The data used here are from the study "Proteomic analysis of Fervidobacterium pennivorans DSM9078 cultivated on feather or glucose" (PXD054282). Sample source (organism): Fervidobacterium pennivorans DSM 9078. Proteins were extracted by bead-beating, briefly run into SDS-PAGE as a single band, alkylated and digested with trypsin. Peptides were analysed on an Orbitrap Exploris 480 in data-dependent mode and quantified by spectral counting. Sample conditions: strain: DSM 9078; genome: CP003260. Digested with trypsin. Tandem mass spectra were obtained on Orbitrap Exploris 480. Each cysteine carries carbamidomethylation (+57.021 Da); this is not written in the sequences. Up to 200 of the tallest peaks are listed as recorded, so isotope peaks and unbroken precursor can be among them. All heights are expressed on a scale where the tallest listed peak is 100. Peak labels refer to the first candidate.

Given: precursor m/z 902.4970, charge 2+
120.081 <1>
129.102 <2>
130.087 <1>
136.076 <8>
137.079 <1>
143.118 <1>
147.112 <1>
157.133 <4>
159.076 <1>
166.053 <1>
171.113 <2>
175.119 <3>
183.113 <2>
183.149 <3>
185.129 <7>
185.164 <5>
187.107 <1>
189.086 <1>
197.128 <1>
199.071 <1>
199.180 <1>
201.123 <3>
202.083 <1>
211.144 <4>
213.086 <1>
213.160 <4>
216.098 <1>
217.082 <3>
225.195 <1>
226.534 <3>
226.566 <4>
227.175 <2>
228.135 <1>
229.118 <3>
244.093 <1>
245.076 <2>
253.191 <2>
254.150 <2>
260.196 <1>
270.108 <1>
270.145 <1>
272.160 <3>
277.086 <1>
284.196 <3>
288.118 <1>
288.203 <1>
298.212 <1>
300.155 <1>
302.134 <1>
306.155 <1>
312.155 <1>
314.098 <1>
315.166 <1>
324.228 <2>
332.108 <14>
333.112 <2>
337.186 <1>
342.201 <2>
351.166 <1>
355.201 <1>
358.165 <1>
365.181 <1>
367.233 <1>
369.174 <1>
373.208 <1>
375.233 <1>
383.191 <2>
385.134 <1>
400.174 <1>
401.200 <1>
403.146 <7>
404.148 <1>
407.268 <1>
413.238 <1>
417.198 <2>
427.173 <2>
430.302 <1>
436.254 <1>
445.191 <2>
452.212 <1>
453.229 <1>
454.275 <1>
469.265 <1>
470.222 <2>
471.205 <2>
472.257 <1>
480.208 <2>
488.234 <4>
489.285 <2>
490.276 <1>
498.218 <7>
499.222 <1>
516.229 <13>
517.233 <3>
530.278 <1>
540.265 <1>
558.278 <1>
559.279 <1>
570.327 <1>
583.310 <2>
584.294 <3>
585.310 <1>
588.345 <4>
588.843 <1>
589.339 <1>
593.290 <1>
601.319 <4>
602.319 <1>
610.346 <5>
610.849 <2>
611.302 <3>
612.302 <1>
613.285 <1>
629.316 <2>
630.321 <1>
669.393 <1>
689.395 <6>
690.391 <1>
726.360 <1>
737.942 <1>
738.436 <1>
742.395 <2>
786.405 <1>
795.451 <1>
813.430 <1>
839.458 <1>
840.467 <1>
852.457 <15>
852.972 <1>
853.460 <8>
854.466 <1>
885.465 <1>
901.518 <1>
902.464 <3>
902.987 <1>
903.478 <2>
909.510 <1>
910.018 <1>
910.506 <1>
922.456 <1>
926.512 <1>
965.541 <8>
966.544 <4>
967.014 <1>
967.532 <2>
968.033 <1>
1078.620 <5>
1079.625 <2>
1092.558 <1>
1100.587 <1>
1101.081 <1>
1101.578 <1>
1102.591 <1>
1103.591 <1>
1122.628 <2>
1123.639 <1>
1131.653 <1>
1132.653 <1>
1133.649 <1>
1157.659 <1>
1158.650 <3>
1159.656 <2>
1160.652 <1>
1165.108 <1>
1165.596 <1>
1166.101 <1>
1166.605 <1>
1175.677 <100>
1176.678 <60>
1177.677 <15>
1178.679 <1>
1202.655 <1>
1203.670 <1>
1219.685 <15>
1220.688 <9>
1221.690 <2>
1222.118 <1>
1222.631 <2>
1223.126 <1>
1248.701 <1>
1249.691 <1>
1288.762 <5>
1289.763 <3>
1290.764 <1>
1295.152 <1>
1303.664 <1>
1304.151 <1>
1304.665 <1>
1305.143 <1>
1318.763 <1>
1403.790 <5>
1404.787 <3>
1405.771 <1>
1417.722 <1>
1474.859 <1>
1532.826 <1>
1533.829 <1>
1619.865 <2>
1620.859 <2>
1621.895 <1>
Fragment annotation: y1 (175.12) | y2 (288.20) | y3 (375.23) | y5 (588.35) | y6 (689.40) | y7 (852.46) | y8 (965.54) | y9 (1078.62) | y10 (1175.68) | y11 (1288.76) | y12 (1403.79) | y13 (1532.83) | y14 (1619.87) | b2 (185.13) | b3 (272.16) | b4 (401.20) | b5 (516.23) | b6 (629.32) | b7 (726.36) | b8 (839.46) | y4-17 (472.26) | y10-18 (1157.66) | y10-17 (1158.65) | b3-18 (254.15) | b4-18 (383.19) | b5-18 (498.22) | b6-18 (611.30) | a2 (157.13) | a4 (373.21) | a5 (488.23) | a6 (601.32) | internal AS (159.08) | internal TV-18 (183.11) | internal IP-28 (183.15) | internal SE-28 (189.09) | internal SE-18 (199.07) | internal LI-28 (199.18) | internal TV (201.12) | internal NS (202.08) | internal IP (211.14) | internal SE (217.08) | internal LI (227.18) | internal N[+0.9840]I (229.12) | internal EN[+0.9840] (245.08) | internal ASE-18 (270.11) | internal ASE (288.12) | internal SEN[+0.9840]-18 (314.10) | internal TVN (315.17) | internal IPL (324.23) | internal SEN[+0.9840] (332.11) | internal ASEN[+0.9840] (403.15) | internal SEN[+0.9840]I (445.19) | imm(Y) (136.08) | imm(Y) 13C (137.08) | internal SEN[+0.9840] 13C (333.11) | internal ASEN[+0.9840] 13C (404.15) | b5-18 13C (499.22) | b5 13C (517.23) | a6 13C (602.32) | b6-18 13C (612.30) | b6 13C (630.32) | b8 13C (840.47) | y7 13C (853.46) | y7 13C2 (854.47) | y8 13C (966.54) | y9 13C (1079.63) | y10-17 13C (1159.66) | y10-17 13C2 (1160.65) | y10 13C (1176.68) | y10 13C2 (1177.68) | y10 13C3 (1178.68) | y11 13C (1289.76) | y11 13C2 (1290.76) | y12 13C (1404.79) | y13 13C (1533.83) | y14 13C (1620.86)
Leading candidate: LASEN[+0.9840]IPLIYTVNSLR
Estimated probability: 0.35
Other candidates: IASEN[+0.9840]LPLIYTVNSLR (0.30); LASEN[+0.9840]LPLIYTVNSLR (0.30)
Measured neutral mass: 1802.979 Da